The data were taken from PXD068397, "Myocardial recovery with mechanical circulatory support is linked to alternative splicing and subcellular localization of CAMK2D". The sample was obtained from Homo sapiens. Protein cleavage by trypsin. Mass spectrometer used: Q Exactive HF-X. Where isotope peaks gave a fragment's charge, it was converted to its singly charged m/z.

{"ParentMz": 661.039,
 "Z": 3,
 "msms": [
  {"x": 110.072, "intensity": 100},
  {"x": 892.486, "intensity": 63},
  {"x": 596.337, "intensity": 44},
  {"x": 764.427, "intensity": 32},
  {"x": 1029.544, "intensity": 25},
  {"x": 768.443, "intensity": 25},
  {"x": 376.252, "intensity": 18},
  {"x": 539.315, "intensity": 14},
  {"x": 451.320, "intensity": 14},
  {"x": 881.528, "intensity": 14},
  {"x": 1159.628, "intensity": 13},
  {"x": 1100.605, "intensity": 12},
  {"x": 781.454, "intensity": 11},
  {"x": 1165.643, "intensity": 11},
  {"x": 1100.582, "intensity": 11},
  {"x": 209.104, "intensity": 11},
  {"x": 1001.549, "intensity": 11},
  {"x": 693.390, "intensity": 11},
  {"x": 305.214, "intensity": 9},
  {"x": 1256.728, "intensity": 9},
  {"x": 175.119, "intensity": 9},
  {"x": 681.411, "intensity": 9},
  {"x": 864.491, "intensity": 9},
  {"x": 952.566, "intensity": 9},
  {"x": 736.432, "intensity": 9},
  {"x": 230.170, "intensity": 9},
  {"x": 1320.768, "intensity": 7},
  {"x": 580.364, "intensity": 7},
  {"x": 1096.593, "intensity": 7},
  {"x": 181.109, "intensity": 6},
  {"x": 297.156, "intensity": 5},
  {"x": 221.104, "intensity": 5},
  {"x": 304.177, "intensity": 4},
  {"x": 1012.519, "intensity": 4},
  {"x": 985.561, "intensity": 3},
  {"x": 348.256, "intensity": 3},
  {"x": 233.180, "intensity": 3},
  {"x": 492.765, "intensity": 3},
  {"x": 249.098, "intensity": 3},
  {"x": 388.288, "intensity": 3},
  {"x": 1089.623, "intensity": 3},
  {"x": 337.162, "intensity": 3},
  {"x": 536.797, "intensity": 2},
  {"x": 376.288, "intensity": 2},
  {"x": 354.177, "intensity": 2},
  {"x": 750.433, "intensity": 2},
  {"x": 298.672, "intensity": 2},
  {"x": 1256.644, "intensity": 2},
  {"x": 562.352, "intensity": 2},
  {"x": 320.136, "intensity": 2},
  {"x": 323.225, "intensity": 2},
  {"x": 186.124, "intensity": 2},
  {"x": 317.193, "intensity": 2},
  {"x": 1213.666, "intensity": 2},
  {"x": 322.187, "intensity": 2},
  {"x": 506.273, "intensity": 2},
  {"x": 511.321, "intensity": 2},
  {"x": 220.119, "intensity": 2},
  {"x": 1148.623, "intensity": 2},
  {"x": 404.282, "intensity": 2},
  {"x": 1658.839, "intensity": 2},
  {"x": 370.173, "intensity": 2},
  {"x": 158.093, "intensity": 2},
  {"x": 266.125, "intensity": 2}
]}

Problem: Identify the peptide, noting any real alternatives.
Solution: (tmtpro)-AYGPAQHAISTEK(tmtpro) (confidence 99%)

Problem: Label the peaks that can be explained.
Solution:
451.320 → y1
580.364 → y2
681.411 → y3
768.443 → y4
881.528 → y5
952.566 → y6
1089.623 → y7
376.252 → b1
539.315 → b2
596.337 → b3
693.390 → b4
764.427 → b5
892.486 → b6
1029.544 → b7
1100.582 → b8
1213.666 → b9
562.352 → y2-H2O
750.433 → y4-H2O
536.797 → y7-NH3^2
1012.519 → b7-NH3
506.273 → b7-H2O^2
348.256 → a1
511.321 → a2
736.432 → a5
864.491 → a6
1001.549 → a7
181.109 → internal HA-CO
209.104 → internal HA
266.125 → internal QH
297.156 → internal PAQ
322.187 → internal HAI
337.162 → internal AQH
354.177 → internal GPAQ
110.072 → H immonium
305.214 → intact tag

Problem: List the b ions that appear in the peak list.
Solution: b1, b2, b3, b4, b5, b6, b7, b8 and b9.

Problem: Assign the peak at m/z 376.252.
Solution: m/z 376.252 is b1: the first residue (A), charge 1+.